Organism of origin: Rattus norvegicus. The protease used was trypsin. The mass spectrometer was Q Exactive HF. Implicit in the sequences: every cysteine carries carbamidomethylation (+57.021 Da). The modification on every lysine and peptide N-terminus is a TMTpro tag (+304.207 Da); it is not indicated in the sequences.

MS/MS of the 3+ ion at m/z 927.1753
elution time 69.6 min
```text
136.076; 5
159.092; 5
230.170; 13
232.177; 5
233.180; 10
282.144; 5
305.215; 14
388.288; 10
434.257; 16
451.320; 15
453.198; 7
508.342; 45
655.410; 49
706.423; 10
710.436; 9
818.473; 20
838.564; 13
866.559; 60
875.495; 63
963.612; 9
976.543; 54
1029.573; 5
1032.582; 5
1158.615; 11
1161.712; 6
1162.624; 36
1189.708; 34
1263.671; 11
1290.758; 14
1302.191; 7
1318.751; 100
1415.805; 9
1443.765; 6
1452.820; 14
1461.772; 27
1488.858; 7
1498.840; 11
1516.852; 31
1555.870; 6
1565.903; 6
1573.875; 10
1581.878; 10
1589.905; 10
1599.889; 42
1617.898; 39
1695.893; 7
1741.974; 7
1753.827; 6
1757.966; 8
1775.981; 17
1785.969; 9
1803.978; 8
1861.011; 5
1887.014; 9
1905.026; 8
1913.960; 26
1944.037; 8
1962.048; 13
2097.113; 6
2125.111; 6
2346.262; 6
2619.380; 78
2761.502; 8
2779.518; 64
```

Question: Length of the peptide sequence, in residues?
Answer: Number of residues: 16.

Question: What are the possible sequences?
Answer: EKPPEEPTTWTGYFGK
Match confidence: very strong

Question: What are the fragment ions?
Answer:
451.320 → y_1
508.342 → y_2
655.410 → y_3
818.473 → y_4
875.495 → y_5
976.543 → y_6
1162.624 → y_7
1263.671 → y_8
1461.772 → y_10
1913.960 → y_14
2346.262 → y_15
434.257 → b_1
866.559 → b_2
963.612 → b_3
1189.708 → b_5
1318.751 → b_6
1415.805 → b_7
1516.852 → b_8
1617.898 → b_9
1803.978 → b_10
1905.026 → b_11
1962.048 → b_12
2125.111 → b_13
1443.765 → y_10-H2O
1498.840 → b_8-H2O
1599.889 → b_9-H2O
1785.969 → b_10-H2O
1887.014 → b_11-H2O
1944.037 → b_12-H2O
838.564 → a_2
1161.712 → a_5
1290.758 → a_6
1488.858 → a_8
1589.905 → a_9
1775.981 → a_10
2097.113 → a_13
2779.518 → prec
453.198 → internal-PPEE
136.076 → Imm-Y
159.092 → Imm-W
305.215 → cleaved tag

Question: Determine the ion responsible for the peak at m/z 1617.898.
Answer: The ion b_9 accounts for m/z 1617.898: the first 9 residues (EKPPEEPTT), charge 1+.

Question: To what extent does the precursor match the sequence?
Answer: Calculated m/z 927.1756 implies an error of -0.3 ppm.

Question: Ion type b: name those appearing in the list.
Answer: b1, b2, b3, b5, b6, b7, b8, b9, b10, b11, b12 and b13.